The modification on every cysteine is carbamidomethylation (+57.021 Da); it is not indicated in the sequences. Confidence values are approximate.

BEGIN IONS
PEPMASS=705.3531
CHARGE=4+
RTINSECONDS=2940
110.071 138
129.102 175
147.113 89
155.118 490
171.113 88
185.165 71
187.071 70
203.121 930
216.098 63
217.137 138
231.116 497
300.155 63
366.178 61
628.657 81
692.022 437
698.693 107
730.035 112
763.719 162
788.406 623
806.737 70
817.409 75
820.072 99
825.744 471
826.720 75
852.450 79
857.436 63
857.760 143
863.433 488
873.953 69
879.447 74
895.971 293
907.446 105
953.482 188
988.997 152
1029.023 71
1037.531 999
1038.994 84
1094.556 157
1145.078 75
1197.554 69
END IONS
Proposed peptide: VMLGETNPADSKPGTIRGDFCIQVGR, 90%
PTMs: only the fixed ones
Elemental formula: C119H196N36O39S2
Precursor mass error: -2.4 ppm
Explained intensity: 74%
Residues the ladder does not order: V1-M2, P13-D19, F20-R26
Ions assigned: 879.447 y7, 788.406 y14^2+, 852.450 y15^2+, 895.971 y16^2+, 953.482 y17^2+, 988.997 y18^2+, 1037.531 y19^2+, 692.022 y19^3+, 1094.556 y20^2+, 730.035 y20^3+, 1145.078 y21^2+, 763.719 y21^3+, 806.737 y22^3+, 825.744 y23^3+, 863.433 y24^3+, 231.116 b2, 1029.023 y19-NH3^2+, 203.121 a2, 171.113 LG internal, 187.071 GE internal, 216.098 TN internal, 300.155 LGE internal

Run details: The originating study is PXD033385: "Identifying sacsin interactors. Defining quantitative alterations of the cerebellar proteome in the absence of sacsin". Organisms in this study: Homo sapiens and Mus musculus. The sample: strain: C57BL/6; material: cerebellum; genotype: Sacs knockout; extract: whole tissue lysate (8 M urea); method: Orbitrap Exploris 480. The proteins underwent trypsin digestion. Fragmentation technique: HCD.